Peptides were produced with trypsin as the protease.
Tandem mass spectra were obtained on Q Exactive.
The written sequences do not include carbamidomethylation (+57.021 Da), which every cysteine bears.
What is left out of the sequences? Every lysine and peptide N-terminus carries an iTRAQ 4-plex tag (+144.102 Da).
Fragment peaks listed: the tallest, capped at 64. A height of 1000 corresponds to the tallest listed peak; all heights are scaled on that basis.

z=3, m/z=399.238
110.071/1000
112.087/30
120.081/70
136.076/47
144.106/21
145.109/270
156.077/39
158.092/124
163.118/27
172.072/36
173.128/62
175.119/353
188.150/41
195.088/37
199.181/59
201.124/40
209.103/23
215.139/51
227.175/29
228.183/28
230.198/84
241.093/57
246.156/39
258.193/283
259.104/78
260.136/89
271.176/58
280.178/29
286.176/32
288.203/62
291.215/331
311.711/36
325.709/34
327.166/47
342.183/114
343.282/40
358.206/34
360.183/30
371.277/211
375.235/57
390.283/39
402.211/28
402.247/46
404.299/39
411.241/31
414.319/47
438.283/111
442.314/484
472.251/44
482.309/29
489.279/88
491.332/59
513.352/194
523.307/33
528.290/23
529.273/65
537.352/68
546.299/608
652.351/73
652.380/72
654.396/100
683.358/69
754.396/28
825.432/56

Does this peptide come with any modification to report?
No modification to report.

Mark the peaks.
110.071: immonium H; 112.087: immonium R-NH3; 145.109: cleaved tag; 158.092: y1-NH3; 172.072: internal GN; 173.128: internal SL-CO; 175.119: y1; 195.088: internal HG; 201.124: internal SL; 209.103: internal AH; 230.198: a1; 241.093: internal GNS-H2O; 258.193: b1; 259.104: internal GNS; 271.176: y2-NH3; 288.203: y2; 325.709: b5++; 342.183: y6++; 343.282: a2; 358.206: y3-NH3; 371.277: b2; 375.235: y3; 411.241: b7++; 414.319: a3; 442.314: b3; 472.251: y4-NH3; 489.279: y4; 513.352: b4; 528.290: y5-H2O; 529.273: y5-NH3; 546.299: y5; 683.358: y6; 754.396: y7; 825.432: y8

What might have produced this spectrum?
* LIAAHGNSLR - firm

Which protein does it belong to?
Phosphoglycerate mutase 2 (Pgam2, O70250), residues 182 to 191 (not unique: other genes encoding it, 1).